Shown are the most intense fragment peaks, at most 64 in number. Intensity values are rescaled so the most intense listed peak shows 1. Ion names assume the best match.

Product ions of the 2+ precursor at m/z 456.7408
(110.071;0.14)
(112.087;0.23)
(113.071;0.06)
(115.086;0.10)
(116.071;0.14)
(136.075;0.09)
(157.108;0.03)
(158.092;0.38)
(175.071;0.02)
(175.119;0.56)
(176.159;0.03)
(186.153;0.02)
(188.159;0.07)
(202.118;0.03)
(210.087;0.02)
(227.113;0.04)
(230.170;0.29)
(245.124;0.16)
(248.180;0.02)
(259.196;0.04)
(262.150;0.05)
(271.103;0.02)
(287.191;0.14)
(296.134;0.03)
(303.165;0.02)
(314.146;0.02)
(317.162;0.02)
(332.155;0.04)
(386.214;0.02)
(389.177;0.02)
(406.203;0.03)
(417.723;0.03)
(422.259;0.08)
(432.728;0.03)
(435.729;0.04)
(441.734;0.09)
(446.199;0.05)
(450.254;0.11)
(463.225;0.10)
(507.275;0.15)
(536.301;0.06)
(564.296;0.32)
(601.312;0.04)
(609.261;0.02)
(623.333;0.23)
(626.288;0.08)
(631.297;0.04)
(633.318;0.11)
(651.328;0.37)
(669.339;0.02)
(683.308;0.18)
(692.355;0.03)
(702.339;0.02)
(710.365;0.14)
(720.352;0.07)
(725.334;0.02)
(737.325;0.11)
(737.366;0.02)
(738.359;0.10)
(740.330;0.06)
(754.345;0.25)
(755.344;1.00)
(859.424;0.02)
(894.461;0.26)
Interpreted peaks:
Imm-R-NH3: 112.087
Imm-Y: 136.075
y1-H2O: 157.108
y1-NH3: 158.092
int(SS): 175.071
y1: 175.119
intact tag: 230.170
y2-NH3: 245.124
a1: 259.196
y2: 262.150
b1: 287.191
y3-NH3: 332.155
y4-NH3: 389.177
y4: 406.203
a2: 422.259
y5-NH3: 446.199
b2: 450.254
y5: 463.225
b3: 507.275
a4: 536.301
b4: 564.296
y6-NH3: 609.261
a5: 623.333
y6: 626.288
b5-H2O: 633.318
b5: 651.328
a6: 710.365
b6-H2O: 720.352
b6: 738.359
Peptide: [TMT6plex]-GYGGSSR (very strong)
Elemental formula: C35[13C]4H62N11[15N]O13
Calculated mass: 911.4664 Da
Share of listed intensity explained: 57%
Bonds covered: 6 of 6
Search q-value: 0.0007

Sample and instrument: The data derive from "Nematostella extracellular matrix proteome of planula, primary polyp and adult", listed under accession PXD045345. Organism: Nematostella vectensis. Conditions of this sample: material: decellularized mesoglea (extracellular matrix). Peptides were produced with trypsin as the protease. Measurements were performed with Q Exactive as the instrument.